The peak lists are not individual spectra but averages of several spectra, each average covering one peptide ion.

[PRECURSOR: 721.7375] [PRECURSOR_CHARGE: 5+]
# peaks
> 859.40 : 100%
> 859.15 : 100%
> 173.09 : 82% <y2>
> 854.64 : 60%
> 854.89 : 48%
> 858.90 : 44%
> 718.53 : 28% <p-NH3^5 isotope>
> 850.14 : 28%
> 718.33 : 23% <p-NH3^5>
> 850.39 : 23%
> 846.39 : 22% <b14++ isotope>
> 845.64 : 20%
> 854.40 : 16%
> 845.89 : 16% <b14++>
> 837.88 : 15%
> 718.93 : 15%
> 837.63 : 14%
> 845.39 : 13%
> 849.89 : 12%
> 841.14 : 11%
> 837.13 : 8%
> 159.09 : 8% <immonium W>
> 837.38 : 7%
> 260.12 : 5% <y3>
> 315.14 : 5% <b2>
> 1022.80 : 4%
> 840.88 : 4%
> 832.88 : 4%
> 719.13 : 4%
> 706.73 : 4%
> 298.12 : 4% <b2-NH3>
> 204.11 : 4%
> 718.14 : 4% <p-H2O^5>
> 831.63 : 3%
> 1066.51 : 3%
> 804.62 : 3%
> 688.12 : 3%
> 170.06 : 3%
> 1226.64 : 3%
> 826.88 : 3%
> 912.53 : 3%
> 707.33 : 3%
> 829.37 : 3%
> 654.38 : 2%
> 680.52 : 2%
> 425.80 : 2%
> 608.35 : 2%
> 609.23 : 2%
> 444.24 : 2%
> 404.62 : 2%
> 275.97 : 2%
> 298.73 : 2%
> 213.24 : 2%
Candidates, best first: {"WQQGNVFSC[Carbamidomethyl]SVMHEALHNHYTQK[Hex]SLSLSPG": "60%"}

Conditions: Fragmentation by HCD.